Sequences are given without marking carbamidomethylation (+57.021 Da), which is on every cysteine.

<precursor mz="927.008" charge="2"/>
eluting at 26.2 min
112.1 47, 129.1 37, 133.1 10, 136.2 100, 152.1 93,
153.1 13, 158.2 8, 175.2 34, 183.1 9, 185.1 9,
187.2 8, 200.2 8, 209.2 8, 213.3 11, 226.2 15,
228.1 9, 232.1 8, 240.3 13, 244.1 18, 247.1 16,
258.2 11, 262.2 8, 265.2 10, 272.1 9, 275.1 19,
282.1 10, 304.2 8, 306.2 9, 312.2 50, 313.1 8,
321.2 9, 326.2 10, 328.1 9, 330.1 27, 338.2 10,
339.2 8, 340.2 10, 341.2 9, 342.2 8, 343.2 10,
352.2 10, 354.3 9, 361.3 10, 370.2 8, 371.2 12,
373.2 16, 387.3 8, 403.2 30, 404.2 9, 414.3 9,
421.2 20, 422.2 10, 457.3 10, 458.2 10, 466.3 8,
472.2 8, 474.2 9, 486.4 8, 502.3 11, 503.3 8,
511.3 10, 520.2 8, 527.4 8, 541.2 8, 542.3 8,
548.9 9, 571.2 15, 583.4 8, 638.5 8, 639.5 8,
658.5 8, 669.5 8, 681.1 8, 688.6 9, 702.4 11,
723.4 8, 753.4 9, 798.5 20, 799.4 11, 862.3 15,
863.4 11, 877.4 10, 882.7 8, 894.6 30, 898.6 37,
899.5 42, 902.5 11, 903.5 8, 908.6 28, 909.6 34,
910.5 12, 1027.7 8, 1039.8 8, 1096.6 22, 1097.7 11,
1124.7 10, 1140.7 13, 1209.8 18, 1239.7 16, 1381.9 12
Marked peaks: y1-NH3 = 158.2 | y1 = 175.2 | a2 = 185.1 | b2 = 213.3 | b3 = 373.2 | y3-NH3 = 414.3 | b4 = 472.2 | y4 = 502.3 | y9^2+ = 520.2 | y10^2+ = 548.9 | y6 = 702.4 | y8 = 902.5 | y8 isotope = 903.5 | y9 = 1039.8 | y10 = 1096.6 | y10 isotope = 1097.7 | y11 = 1209.8 | y13 = 1381.9
Best candidate: VLCVTALGHTVAEAQKR (good, 90%)
PTMs: only the fixed ones
Chemical formula: C79H137N25O24S
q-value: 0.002
Protein: Phosphoribosylamine--glycine ligase (purD, Q8X612)
Taxon: Escherichia coli
Measured neutral mass: 1852.001 Da

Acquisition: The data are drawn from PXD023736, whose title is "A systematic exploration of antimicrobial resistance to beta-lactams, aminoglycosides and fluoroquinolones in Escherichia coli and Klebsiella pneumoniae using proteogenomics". Sampled organism(s): Escherichia coli. Experimental condition: material: cell pellet; medium: Mueller-Hinton II broth; time: overnight culture. Enzyme used for proteolysis: trypsin. Acquisition details: instrument Orbitrap Fusion Lumos, fragmentation HCD. MS2 resolution: low (0.5 m/z tolerance).